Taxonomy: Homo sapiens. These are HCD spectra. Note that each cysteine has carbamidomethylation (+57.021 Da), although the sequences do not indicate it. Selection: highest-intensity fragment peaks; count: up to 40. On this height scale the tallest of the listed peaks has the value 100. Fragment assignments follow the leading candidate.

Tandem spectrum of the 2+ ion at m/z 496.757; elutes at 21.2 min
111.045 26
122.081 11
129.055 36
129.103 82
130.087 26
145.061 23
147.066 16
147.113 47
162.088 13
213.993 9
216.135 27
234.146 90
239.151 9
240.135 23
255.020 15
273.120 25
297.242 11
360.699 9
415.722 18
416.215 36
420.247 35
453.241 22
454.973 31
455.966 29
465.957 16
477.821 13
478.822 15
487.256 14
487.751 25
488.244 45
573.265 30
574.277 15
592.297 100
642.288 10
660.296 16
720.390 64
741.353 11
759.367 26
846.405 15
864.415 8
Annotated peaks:
| m/z | ion |
|---|---|
| 147.11 | y1+ |
| 234.15 | y2+ |
| 420.25 | y4+ |
| 592.30 | y6+ |
| 720.39 | y7+ |
| 360.70 | y7++ |
| 453.24 | y9++ |
| 145.06 | b2+ |
| 273.12 | b3+ |
| 573.27 | b6+ |
| 660.30 | b7+ |
| 759.37 | b8+ |
| 846.41 | b9+ |
| 129.10 | y1-H2O+ |
| 130.09 | y1-NH3+ |
| 216.14 | y2-H2O+ |
| 415.72 | y8-H2O++ |
| 416.22 | y8-NH3++ |
| 642.29 | b7-H2O+ |
| 741.35 | b8-H2O+ |
| 487.75 | precursor-H2O++ |
| 488.24 | precursor-NH3++ |
Likeliest peptide: SGQKGDSVSK [near certain]
Chemical formula: C39H69N13O17
Monoisotopic mass: 991.4934 Da
Intensity explained: 72%
Taxon: Homo sapiens
Neutral mass: 991.499 Da